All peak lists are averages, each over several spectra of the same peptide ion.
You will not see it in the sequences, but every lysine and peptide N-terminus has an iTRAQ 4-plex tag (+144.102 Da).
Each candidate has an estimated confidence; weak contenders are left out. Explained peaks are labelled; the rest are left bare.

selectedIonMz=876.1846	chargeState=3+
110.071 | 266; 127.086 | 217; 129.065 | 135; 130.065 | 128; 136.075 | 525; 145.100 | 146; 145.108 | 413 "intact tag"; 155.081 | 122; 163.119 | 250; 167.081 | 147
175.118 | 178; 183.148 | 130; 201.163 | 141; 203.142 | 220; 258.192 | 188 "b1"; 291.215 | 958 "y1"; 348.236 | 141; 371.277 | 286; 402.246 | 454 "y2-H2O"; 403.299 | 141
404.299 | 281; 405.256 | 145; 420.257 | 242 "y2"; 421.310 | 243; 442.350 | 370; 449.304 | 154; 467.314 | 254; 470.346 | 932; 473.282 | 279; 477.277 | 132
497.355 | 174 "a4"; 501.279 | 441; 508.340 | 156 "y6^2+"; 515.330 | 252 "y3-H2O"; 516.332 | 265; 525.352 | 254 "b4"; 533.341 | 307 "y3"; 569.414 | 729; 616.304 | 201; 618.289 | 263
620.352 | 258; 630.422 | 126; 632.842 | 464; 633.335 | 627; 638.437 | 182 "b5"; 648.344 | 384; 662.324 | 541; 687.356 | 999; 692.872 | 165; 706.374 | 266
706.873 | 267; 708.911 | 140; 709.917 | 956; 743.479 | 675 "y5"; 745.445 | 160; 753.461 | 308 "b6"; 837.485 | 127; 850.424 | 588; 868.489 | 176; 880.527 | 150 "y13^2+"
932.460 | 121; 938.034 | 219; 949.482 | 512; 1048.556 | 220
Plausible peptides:
1. IGPILDNSTLQSEVKPILEK, confident
Elemental formula: C110[13C]9H204N27[15N]3O35 | Calculated mass: 2625.5318 Da | Explained intensity: 24% | Backbone bonds with an ion: 10 of 19 | Stretches of unproven order: G2-I4, S8-V14, P16-I17

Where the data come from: Sample organism: Plasmodium falciparum. Spectra were acquired by HCD fragmentation.